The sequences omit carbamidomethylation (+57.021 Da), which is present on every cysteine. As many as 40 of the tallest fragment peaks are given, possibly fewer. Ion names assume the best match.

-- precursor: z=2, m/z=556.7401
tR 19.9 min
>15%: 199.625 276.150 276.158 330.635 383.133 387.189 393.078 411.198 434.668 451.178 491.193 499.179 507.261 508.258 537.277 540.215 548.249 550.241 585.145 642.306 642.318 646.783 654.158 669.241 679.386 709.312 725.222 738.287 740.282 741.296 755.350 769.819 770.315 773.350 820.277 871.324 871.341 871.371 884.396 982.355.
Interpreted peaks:
m/z 276.158: y2 +EK
m/z 669.241: y5 +S(ph)PE
m/z 740.282: y6 +A
m/z 871.324: y7 +M
m/z 387.189: y3-H2O
m/z 642.306: y6-H3PO4
m/z 773.350: y7-H3PO4
m/z 982.355: y8-NH3
m/z 491.193: y8-H2O^2
Top candidate: LQMAS(ph)PEEK (almost certain)
Mods: phosphorylation on S5; Elemental formula: C43H74N11O19PS; Calculated monoisotopic mass: 1111.4621 Da; Backbone bonds with an ion: 4 of 8; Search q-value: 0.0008; From protein: PCI domain-containing protein 2 (PCID2, Q5JVF3); Residues: 41-49; Species: Homo sapiens; Measured neutral mass: 1111.466 Da

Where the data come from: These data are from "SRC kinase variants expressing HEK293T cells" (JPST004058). Sample species: Homo sapiens. Recorded for this sample: strain: HEK293T; material: cell lysate; extract: TiO2 phosphopeptide enrichment. The protein sample was treated with trypsin for digestion.